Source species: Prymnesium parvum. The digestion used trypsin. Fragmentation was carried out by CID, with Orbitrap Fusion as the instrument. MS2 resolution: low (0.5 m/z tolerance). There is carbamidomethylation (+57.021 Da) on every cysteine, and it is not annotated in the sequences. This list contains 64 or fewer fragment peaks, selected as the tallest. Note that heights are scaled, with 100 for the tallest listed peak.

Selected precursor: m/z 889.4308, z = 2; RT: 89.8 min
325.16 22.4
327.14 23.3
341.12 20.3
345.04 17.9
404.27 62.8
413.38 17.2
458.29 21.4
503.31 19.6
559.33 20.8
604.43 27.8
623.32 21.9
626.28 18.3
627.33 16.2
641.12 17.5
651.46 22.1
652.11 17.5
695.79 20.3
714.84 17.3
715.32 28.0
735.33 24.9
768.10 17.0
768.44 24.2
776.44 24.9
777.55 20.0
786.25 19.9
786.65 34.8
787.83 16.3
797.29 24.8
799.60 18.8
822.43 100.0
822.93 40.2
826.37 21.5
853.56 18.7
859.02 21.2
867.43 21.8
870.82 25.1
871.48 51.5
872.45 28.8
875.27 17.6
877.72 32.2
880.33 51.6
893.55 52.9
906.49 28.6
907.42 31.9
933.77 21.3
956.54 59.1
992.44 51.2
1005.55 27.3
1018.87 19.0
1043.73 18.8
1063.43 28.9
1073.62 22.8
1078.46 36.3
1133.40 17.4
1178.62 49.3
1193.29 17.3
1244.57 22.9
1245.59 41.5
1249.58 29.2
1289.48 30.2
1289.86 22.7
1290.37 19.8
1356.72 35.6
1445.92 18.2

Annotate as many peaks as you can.
  404.27 y4
  503.31 y5
  604.43 y6
  735.33 y7
  822.43 y8
  893.55 y9
  992.44 y10
  1063.43 y11
  1178.62 y12
  1249.58 y13
  458.29 b5
  715.32 b8
  786.25 b9
  956.54 b11
  1043.73 b12
  1445.92 b16
  768.44 b9-H2O
  867.43 b10-H2O
  1356.72 b15-H2O
  880.33 prec-H2O++

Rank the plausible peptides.
1) AAVSEAADAVASMTVADAK 99%

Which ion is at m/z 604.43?
The peak at m/z 604.43 comes from y6, that is, the last 6 residues (TVADAK), charge 1+.

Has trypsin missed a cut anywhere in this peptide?
Missed cleavages: none.

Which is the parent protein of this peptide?
RRM domain-containing protein (AB1Y20_011505, A0AB34IIF3), residues 182 to 200.